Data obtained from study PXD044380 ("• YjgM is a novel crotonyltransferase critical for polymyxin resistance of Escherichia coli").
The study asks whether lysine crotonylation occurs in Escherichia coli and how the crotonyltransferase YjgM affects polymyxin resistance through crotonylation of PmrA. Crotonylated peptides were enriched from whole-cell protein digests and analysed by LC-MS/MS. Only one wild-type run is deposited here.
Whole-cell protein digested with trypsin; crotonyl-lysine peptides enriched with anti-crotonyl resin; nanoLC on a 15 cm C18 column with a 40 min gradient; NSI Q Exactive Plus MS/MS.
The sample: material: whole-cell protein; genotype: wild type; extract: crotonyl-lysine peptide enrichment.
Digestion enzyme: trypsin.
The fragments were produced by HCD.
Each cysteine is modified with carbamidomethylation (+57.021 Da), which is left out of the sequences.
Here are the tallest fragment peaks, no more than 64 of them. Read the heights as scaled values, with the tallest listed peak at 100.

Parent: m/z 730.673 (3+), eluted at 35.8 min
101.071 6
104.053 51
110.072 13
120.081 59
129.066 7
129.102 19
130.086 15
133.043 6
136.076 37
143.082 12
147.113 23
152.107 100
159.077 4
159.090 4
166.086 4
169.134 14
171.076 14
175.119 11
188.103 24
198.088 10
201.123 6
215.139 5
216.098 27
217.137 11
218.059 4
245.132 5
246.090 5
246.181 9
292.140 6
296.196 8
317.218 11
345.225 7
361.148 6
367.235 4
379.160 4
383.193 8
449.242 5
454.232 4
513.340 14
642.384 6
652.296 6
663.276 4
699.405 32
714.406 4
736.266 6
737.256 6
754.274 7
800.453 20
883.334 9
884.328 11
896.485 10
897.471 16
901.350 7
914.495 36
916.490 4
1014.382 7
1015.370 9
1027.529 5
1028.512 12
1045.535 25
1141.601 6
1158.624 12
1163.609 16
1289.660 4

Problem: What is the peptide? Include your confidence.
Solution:
1) NTYGTGCFMLMNTGEK[Crotonyl]AVK (0.99)

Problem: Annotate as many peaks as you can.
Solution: F immonium = 120.081, M immonium = 104.053, Y immonium = 136.076, y8 = 914.495, y6 = 699.405, b2 = 216.098, y9 = 1045.535, a2 = 188.103, y1 = 147.113, y7 = 800.453, y1-H2O = 129.102, y8-NH3 = 897.471, y1-NH3 = 130.086, y4 = 513.340, y9-NH3 = 1028.512, y10 = 1158.624, y3 = 317.218, ML-CO internal = 217.137, b8-NH3 = 884.328, b2-H2O = 198.088, y8-H2O = 896.485, b8-H2O = 883.334, y2 = 246.181, b9-NH3 = 1015.370, GEK[Crotonyl] internal = 383.193, b8 = 901.350, b9-H2O = 1014.382, b3-H2O = 361.148, C(cam) immonium = 133.043, b7-H2O = 736.266, y10-NH3 = 1141.601, y5 = 642.384, b7-NH3 = 737.256, MN internal = 246.090, y9-H2O = 1027.529, ML internal = 245.132, y8-NH3^2 = 449.242, GEK[Crotonyl]A internal = 454.232, y11 = 1289.660, b3 = 379.160, GC internal = 218.059, K[Crotonyl]AV internal = 367.235, GT internal = 159.077

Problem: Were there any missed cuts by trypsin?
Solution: No site was missed.

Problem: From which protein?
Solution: Glycerol kinase (glpK, P0A6F4), residues 264 to 282.